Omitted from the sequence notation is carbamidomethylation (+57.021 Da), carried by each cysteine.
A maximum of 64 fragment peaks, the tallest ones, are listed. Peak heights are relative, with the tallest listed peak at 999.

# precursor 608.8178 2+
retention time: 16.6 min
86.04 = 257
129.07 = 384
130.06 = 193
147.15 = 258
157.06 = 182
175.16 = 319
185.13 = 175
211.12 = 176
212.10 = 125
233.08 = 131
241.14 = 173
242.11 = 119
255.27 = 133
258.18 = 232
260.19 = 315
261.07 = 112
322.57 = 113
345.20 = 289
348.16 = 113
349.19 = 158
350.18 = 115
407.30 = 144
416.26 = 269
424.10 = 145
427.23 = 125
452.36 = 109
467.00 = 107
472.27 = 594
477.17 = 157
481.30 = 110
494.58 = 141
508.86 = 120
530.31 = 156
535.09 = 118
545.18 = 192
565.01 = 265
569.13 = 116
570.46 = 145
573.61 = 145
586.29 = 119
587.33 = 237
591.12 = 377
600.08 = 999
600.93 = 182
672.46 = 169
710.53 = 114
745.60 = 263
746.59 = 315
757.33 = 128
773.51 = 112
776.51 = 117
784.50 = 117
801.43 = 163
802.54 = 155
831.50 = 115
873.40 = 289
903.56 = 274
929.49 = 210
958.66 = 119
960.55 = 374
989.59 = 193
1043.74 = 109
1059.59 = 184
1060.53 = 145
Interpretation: AREDTVEQLR (prob. 99%)
Mods: none; Chemical formula: C49H85N17O19; Calculated mass: 1215.6208 Da; Share of listed intensity explained: 30%; Backbone bonds with an ion: 6 of 9; Precursor neutral mass: 1215.621 Da; Order not shown by the fragments: A1-R2, E3-D4, T5-V6
Peak assignments:
86.04 = 257 = imm(L/I)
129.07 = 384 = n/a
130.06 = 193 = n/a
147.15 = 258 = n/a
157.06 = 182 = y1-H2O+
175.16 = 319 = y1+
185.13 = 175 = n/a
211.12 = 176 = b2-NH3+
212.10 = 125 = n/a
233.08 = 131 = n/a
241.14 = 173 = n/a
242.11 = 119 = n/a
255.27 = 133 = n/a
258.18 = 232 = n/a
260.19 = 315 = n/a
261.07 = 112 = n/a
322.57 = 113 = n/a
345.20 = 289 = n/a
348.16 = 113 = n/a
349.19 = 158 = n/a
350.18 = 115 = n/a
407.30 = 144 = n/a
416.26 = 269 = y3+
424.10 = 145 = n/a
427.23 = 125 = n/a
452.36 = 109 = n/a
467.00 = 107 = n/a
472.27 = 594 = b4+
477.17 = 157 = n/a
481.30 = 110 = n/a
494.58 = 141 = n/a
508.86 = 120 = n/a
530.31 = 156 = n/a
535.09 = 118 = n/a
545.18 = 192 = n/a
565.01 = 265 = n/a
569.13 = 116 = n/a
570.46 = 145 = n/a
573.61 = 145 = n/a
586.29 = 119 = n/a
587.33 = 237 = n/a
591.12 = 377 = n/a
600.08 = 999 = p-H2O++
600.93 = 182 = n/a
672.46 = 169 = b6+
710.53 = 114 = n/a
745.60 = 263 = y6+
746.59 = 315 = n/a
757.33 = 128 = n/a
773.51 = 112 = n/a
776.51 = 117 = n/a
784.50 = 117 = n/a
801.43 = 163 = b7+
802.54 = 155 = n/a
831.50 = 115 = n/a
873.40 = 289 = n/a
903.56 = 274 = n/a
929.49 = 210 = b8+
958.66 = 119 = n/a
960.55 = 374 = n/a
989.59 = 193 = y8+
1043.74 = 109 = n/a
1059.59 = 184 = n/a
1060.53 = 145 = n/a

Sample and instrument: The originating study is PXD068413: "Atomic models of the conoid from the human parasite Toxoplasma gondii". Taxon: Toxoplasma gondii. Protease used: trypsin. Instrument used: Orbitrap Eclipse. MS2 resolution: low (0.5 m/z tolerance).